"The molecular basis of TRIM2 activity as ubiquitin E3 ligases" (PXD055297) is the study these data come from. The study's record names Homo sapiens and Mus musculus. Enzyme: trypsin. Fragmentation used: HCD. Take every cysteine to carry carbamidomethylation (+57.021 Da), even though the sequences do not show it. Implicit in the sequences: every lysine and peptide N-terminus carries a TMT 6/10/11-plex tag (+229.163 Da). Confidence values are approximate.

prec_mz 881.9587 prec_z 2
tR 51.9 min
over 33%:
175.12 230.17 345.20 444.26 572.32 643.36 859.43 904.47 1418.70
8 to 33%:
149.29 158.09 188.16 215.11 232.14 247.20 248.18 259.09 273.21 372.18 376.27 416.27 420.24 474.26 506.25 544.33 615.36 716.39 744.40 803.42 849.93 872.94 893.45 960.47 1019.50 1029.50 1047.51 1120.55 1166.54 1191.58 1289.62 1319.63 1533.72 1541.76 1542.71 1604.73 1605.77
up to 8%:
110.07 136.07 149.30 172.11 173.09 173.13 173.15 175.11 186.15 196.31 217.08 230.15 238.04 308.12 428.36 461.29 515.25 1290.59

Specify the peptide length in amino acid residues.
Residues: 14.

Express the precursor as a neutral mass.
Take the m/z, subtract 1.00728, multiply what remains by 2, and you get 1761.903 Da.

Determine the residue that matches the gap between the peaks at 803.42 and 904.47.
The separation is 101.05, consistent with threonine (T) at residue mass 101.05.

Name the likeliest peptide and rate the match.
DVQATDTSIEELGR
Confidence: 0.99
Lower-ranked matches: -

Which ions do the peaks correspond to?
158.09 y(1)-NH3, 173.09 internal-AT, 175.12 y(1), 215.11 y(2)-NH3, 217.08 internal-TD, 230.17 whole tag, 232.14 y(2), 259.09 internal-EE, 345.20 b(1), 416.27 a(2), 444.26 b(2), 474.26 y(4), 544.33 a(3), 572.32 b(3), 615.36 a(4), 643.36 b(4), 716.39 y(6), 803.42 y(7), 859.43 b(6), 872.94 prec-H2O^2, 904.47 y(8), 960.47 b(7), 1019.50 y(9), 1029.50 b(8)-H2O, 1047.51 b(8), 1120.55 y(10), 1191.58 y(11), 1319.63 y(12)

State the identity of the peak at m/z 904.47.
The annotation at m/z 904.47 is y(8), which stands for the last 8 residues (TSIEELGR), charge 1+.

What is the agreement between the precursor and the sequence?
Calculated m/z 881.9547 implies an error of +4.6 ppm.

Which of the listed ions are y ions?
y1, y2, y4, y6, y7, y8, y9, y10, y11 and y12.

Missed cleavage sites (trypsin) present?
None were missed.